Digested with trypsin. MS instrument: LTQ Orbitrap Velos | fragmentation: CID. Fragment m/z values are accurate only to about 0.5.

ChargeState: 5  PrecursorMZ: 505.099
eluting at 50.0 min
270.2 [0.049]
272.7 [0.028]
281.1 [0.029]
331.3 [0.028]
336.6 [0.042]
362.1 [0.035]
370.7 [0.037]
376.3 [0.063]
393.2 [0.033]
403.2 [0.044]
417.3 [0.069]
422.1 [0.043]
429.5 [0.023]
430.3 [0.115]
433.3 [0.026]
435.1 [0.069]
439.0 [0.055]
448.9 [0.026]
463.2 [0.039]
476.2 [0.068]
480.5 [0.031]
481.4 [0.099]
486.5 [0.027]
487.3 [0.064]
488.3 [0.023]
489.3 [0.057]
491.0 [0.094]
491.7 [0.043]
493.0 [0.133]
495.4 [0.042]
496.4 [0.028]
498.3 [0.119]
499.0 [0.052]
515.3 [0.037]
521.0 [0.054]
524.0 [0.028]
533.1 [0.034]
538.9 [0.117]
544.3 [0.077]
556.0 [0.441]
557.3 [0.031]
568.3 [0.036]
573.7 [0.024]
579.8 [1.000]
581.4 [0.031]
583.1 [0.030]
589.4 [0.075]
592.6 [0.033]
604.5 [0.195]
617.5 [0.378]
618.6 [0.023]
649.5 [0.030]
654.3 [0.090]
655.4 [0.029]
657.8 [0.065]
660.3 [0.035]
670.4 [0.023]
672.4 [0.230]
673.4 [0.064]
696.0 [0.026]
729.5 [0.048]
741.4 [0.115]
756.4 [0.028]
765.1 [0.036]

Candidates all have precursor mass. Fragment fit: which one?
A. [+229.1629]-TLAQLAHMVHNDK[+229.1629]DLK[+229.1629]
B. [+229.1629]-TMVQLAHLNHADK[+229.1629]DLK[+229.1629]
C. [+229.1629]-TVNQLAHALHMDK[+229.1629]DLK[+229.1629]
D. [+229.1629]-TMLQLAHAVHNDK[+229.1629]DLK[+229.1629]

C fits best. Matched b and y ions per candidate: 11 for A, 10 for B, 23 for C and 9 for D.

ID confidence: 0.99
Marked peaks: 331.3 b1+, 376.3 y1+, 430.3 b2+, 481.4 y4++, 489.3 y2+, 538.9 y5++, 544.3 b3+, 556.0 y10+++, 579.8 y11+++, 604.5 y3+ or y6++, 617.5 y12+++, 654.3 b4-H2O+ or y13-H2O+++, 672.4 b4+, 673.4 b4+ iso1